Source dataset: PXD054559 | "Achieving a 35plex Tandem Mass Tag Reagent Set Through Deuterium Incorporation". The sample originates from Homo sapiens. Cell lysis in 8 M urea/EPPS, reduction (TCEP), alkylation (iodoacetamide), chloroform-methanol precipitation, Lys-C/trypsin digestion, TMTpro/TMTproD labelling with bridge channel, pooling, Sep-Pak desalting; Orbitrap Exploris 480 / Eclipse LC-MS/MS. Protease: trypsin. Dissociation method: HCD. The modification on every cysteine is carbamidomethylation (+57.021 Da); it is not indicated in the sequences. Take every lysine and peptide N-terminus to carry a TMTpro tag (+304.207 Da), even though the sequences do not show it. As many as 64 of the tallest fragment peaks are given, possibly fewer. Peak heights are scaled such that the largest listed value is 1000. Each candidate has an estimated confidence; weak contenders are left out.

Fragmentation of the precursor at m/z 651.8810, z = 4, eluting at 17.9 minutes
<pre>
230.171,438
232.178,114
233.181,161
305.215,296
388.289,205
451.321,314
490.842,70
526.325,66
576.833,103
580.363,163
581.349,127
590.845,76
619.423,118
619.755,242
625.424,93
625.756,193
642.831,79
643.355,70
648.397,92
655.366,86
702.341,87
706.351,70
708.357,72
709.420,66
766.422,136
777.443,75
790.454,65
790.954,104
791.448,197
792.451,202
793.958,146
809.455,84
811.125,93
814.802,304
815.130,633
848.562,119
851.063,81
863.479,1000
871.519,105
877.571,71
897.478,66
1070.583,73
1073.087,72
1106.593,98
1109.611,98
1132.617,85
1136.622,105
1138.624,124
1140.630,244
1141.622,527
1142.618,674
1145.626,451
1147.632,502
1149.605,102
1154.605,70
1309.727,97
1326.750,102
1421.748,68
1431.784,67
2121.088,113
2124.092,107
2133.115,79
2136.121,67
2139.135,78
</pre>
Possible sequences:
1. GKQEEEKPGEEK: 99%
Precursor error: +1.4 ppm; Share of listed intensity explained: 25%; Protein match: Pre-mRNA-processing factor 17 (CDC40, O60508); Protein positions: 227-238; Organism: Homo sapiens; Measured neutral mass: 2603.495 Da; Stretches of unproven order: G1-E4, G9-E10
Peak assignments: intact tag at 305.215, y_1 at 451.321, b_4 2+ at 526.325, y_2 at 580.363, b_7 3+ at 581.349, b_5 2+ at 590.845, y_6 2+ at 648.397, b_6 2+ at 655.366, y_4 at 766.422, y_8 2+ at 777.443, y_5 at 863.479, b_7 2+ at 871.519, y_10-NH3 2+ at 897.478, b_6 at 1309.727